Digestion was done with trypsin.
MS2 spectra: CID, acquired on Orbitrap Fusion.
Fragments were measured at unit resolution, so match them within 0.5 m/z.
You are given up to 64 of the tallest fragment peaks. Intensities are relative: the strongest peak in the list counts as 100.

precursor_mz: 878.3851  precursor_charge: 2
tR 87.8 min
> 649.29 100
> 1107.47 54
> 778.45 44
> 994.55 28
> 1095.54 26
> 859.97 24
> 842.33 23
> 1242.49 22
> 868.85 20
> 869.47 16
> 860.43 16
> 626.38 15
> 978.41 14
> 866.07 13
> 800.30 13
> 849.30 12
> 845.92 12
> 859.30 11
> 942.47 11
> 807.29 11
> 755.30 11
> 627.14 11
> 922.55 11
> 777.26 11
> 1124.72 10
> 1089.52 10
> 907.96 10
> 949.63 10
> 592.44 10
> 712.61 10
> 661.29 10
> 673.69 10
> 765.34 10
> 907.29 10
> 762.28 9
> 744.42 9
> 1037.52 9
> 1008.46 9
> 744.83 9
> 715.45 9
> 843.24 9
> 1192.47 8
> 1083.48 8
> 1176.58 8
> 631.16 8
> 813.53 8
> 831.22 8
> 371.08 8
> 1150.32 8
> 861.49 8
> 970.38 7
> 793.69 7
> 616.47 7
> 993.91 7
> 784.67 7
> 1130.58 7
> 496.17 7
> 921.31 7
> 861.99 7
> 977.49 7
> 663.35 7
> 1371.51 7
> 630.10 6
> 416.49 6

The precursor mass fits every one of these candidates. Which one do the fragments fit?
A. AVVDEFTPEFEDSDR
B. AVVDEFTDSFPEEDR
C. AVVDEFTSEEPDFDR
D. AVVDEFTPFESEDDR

Candidate C.

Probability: 0.99
Fragment ions: y5 at 649.29, y6 at 778.45, y7 at 907.29, y8 at 994.55, y9 at 1095.54, y10 at 1242.49, y11 at 1371.51, b6 at 661.29, b7 at 762.28, b8 at 849.30, b9 at 978.41, b10 at 1107.47, y8-NH3 at 977.49, b5-H2O at 496.17, b8-H2O at 831.22, b10-H2O at 1089.52, precursor-H2O(2+) at 869.47